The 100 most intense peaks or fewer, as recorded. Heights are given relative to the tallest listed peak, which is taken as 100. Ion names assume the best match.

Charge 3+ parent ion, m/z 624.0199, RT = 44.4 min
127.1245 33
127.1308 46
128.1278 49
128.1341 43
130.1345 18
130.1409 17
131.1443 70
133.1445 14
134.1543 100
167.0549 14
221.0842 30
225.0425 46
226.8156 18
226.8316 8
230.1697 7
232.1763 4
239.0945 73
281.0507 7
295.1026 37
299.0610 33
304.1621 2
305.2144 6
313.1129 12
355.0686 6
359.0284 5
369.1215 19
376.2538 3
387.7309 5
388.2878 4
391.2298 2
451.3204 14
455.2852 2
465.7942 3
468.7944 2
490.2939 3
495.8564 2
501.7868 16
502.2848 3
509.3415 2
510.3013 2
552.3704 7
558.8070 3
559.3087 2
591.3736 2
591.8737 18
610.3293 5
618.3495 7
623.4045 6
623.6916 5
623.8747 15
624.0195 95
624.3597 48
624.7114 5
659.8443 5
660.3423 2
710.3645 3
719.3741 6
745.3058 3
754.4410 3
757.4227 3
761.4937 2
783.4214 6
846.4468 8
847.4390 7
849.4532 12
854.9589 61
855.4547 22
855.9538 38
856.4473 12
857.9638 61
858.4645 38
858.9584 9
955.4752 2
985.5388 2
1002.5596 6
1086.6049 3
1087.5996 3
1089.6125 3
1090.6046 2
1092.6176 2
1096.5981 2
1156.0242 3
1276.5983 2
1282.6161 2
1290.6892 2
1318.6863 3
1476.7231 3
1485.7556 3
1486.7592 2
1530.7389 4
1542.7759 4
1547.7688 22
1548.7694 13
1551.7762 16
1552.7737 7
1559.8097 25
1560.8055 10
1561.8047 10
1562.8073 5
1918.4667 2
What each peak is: y1 451.3204; y2 552.3704; y4 754.4410; y7 1096.5981; b1 376.2538; b2 490.2939; b3 618.3495; b4^2 387.7309; b6 1002.5596; b6^2 501.7868; b7^2 558.8070; b9 1318.6863; b9^2 659.8443; b10^2 710.3645; b4-17 757.4227; b6-17 985.5388; a9 1290.6892; parent^3 624.0195; tag ion 305.2144; reporter 127.1245; reporter 127.1308; reporter 128.1278; reporter 128.1341; reporter 130.1345; reporter 130.1409; reporter 131.1443; reporter 133.1445; reporter 134.1543; b6^2 13C 502.2848; b7^2 13C 559.3087; parent^3 13C 624.3597; b9^2 13C 660.3423
Peptide: (tmtpro)-ANQRLDNMATK(tmtpro)
How sure: fairly confident, 90%
Also possible: none
Formula: C66[13C]14H138N20[15N]4O24S | Calculated mass: 1869.0388 Da | Precursor mass error: -0.5 ppm | Share of listed intensity explained: 43% | Bond coverage: 8 of 10 | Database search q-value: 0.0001 | Observed mass: 1869.038 Da | Stretches of unproven order: L5-D6, M8-A9

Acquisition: The peptides come from proteins digested with trypsin. The peptides were measured on Orbitrap Fusion Lumos.